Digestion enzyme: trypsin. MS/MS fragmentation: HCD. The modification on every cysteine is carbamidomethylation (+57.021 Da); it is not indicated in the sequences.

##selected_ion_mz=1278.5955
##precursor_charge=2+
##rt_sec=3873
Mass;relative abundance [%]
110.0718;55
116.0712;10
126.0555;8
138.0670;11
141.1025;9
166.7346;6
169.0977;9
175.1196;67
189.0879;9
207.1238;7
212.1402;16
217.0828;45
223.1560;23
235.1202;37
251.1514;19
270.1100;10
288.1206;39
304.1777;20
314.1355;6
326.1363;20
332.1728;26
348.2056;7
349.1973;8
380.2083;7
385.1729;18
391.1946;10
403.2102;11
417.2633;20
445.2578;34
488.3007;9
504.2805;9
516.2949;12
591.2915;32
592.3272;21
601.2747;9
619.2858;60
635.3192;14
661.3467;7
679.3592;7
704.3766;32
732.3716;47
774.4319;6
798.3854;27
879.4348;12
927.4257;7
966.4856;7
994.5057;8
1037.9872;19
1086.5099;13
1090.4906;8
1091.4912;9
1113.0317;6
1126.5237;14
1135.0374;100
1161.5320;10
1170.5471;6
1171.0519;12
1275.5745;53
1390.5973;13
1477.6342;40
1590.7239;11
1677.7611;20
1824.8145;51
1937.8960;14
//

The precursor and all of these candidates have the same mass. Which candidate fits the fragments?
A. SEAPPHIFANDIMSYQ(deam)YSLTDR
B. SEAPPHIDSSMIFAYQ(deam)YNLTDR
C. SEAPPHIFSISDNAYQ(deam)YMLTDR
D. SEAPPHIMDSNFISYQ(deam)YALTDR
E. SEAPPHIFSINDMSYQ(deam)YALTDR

C fits best.

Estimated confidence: 99%
Assigned peaks:
  175.1196 y(1)
  391.1946 y(3)
  504.2805 y(4)
  635.3192 y(5)
  798.3854 y(6)
  927.4257 y(7)
  1090.4906 y(8)
  1161.5320 y(9)
  1275.5745 y(10)
  1390.5973 y(11)
  1477.6342 y(12)
  1590.7239 y(13)
  1677.7611 y(14)
  1824.8145 y(15)
  1937.8960 y(16)
  1037.9872 y(17)²⁺
  1086.5099 y(18)²⁺
  1135.0374 y(19)²⁺
  1170.5471 y(20)²⁺
  217.0828 b(2)
  288.1206 b(3)
  385.1729 b(4)
  619.2858 b(6)
  732.3716 b(7)
  879.4348 b(8)
  1126.5237 y(19)-NH3²⁺
  270.1100 b(3)-H2O
  601.2747 b(6)-H2O
  189.0879 a(2)
  591.2915 a(6)
  704.3766 a(7)
  141.1025 int. AP-CO
  169.0977 int. AP
  207.1238 int. PH-CO
  223.1560 int. HI-CO
  235.1202 int. PH
  251.1514 int. HI
  332.1728 int. PPH
  348.2056 int. PHI
  403.2102 int. APPH
  445.2578 int. PPHI
  592.3272 int. PPHIF
  679.3592 int. PPHIFS
  110.0718 H immonium
  1091.4912 y(8) iso1
  1171.0519 y(20)²⁺ iso1